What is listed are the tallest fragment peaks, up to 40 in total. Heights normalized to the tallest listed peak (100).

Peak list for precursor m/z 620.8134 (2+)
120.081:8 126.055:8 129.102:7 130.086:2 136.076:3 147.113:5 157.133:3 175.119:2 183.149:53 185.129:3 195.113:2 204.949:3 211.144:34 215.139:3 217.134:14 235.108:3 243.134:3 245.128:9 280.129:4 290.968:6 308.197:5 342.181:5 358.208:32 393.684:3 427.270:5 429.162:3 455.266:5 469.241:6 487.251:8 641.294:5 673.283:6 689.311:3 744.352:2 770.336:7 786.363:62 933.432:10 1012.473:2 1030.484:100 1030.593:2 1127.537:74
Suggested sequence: LPPFPSDEPGGK
Confidence: 0.99
PTMs: none | Precursor mass error: -1.1 ppm | Intensity explained: 90% | Cleavages seen: 8 of 11 | Residues whose order the peaks leave open: S6-D7, P9-G11
Ion assignments: 147.113 [y_1]; 358.208 [y_4]; 487.251 [y_5]; 689.311 [y_7]; 786.363 [y_8]; 393.684 [y_8(2+)]; 933.432 [y_9]; 1030.484 [y_10]; 1127.537 [y_11]; 211.144 [b_2]; 308.197 [b_3]; 455.266 [b_4]; 129.102 [y_1-18]; 130.086 [y_1-17]; 469.241 [y_5-18]; 1012.473 [y_10-18]; 183.149 [a_2]; 427.270 [a_4]; 195.113 [internal PP]; 217.134 [internal PF-28]; 245.128 [internal PF]; 342.181 [internal PPF]; 429.162 [internal PSDE]; 641.294 [internal PPFPSD]; 673.283 [internal PFPSDE]; 120.081 [immonium F]

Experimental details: In terms of species, the sample is from Nicotiana benthamiana. Conditions of this sample: material: leaf; extract: streptavidin-enriched biotinylated proteins; treatment: biotin labelling; method: Q Exactive HF, top7; pooled peak list. Proteins were digested with trypsin. Where isotope peaks gave a fragment's charge, it was converted to its singly charged m/z.